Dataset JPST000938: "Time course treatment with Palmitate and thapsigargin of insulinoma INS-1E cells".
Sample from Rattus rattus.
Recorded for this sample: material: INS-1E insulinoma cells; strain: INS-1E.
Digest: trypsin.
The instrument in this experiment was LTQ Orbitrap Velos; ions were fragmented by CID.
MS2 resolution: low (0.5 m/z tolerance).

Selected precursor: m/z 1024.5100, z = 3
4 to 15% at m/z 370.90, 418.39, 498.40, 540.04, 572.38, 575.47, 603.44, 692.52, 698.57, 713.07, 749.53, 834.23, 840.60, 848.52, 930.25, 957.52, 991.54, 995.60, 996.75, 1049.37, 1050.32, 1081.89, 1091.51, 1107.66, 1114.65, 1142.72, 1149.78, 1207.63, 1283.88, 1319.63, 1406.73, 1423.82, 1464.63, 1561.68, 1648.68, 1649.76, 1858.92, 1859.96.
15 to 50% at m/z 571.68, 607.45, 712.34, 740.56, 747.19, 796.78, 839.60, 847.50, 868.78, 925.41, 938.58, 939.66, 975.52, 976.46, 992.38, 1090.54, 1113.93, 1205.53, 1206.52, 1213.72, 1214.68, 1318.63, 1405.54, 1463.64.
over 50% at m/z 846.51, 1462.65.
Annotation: 692.52 [y6] | 749.53 [y7 +G] | 846.51 [y8 +P] | 975.52 [y9 +E] | 1090.54 [y10 +D] | 1205.53 [y11 +D] | 1318.63 [y12 +L] | 1405.54 [y13 +S] | 1462.65 [y14 +G] | 1561.68 [y15 +V] | 1648.68 [y16 +S] | 1858.92 [y18 +PL] | 930.25 [y18++] | 418.39 [b1 +[iTRAQ8plex]-L] | 603.44 [b3 +GQ] | 740.56 [b4 +H] | 370.90 [b4++] | 839.60 [b5 +V] | 938.58 [b6 +V] | 995.60 [b7 +G] | 498.40 [b7++] | 1142.72 [b8 +M[Oxidation]] | 1213.72 [b9 +A] | 607.45 [b9++] | 1423.82 [b11 +PL] | 834.23 [b14++ +SVG] | 991.54 [b17++ +SLD] | 1049.37 [b18++ +D] | 1113.93 [b19++ +E] | 1283.88 [b23++] | 957.52 [y9-H2O] | 575.47 [a3] | 1114.65 [a8] | 840.60 [b5 isotope] | 847.50 [y8 isotope] | 939.66 [b6 isotope] | 976.46 [y9 isotope] | 996.75 [b7 isotope] | 1091.51 [y10 isotope] | 1206.52 [y11 isotope] | 1214.68 [b9 isotope] | 1319.63 [y12 isotope] | 1406.73 [y13 isotope] | 1463.64 [y14 isotope] | 1649.76 [y16 isotope] | 1859.96 [y18 isotope]
Peptide matches:
1) [iTRAQ8plex]-LGQHVVGM[Oxidation]APLSVGSLDDEPGGETETR (0.99)
PTMs: an iTRAQ 8-plex tag on the N-terminus and oxidation on M8 | Calculated mass: 3070.5184 Da | Share of listed intensity explained: 79% | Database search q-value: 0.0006 | From protein: Elongation factor Ts, mitochondrial (Tsfm, Q9QYU2) | Location: 255-281 | Order taken from the database: G2-Q3, P10-L11, G22-E23, T24-R27